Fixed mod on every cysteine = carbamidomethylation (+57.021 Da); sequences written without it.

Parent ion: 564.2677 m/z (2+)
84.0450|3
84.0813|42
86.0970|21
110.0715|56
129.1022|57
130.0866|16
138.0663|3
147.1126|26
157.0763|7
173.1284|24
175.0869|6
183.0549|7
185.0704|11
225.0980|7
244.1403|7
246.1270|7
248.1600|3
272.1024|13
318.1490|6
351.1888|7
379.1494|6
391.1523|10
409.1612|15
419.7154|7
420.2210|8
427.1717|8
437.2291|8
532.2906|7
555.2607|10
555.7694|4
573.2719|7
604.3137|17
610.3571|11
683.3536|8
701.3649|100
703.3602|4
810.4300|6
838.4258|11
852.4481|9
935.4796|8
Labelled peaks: 147.1126 (y1 +K) | 420.2210 (y3 +CI) | 604.3137 (y5 +PS) | 701.3649 (y6 +P) | 351.1888 (y6^2+) | 838.4258 (y7 +H) | 419.7154 (y7^2+) | 427.1717 (b3 +W[Oxidation]SH) | 129.1022 (y1-18) | 130.0866 (y1-17) | 683.3536 (y6-18) | 272.1024 (b2-18) | 409.1612 (b3-18) | 175.0869 (a1) | 555.2607 (parent-18^2+) | 225.0980 (int(SH)) | 84.0813 (Imm-K-17) | 86.0970 (Imm-L/I) | 110.0715 (Imm-H)
Assignment: W[Oxidation]SHPPSCIK
P(correct): 75%
Precursor neutral mass: 1126.521 Da

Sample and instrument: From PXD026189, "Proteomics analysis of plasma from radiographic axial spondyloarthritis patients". Organism: Homo sapiens. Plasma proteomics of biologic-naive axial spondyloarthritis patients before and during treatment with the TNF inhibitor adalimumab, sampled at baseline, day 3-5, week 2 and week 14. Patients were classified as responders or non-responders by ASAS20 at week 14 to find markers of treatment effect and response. Recorded for this sample: material: depleted plasma; time: baseline; treatment: none (pre-treatment); clinical group: axial spondyloarthritis, non-responder. Digestion: trypsin. Measured on Q Exactive HF.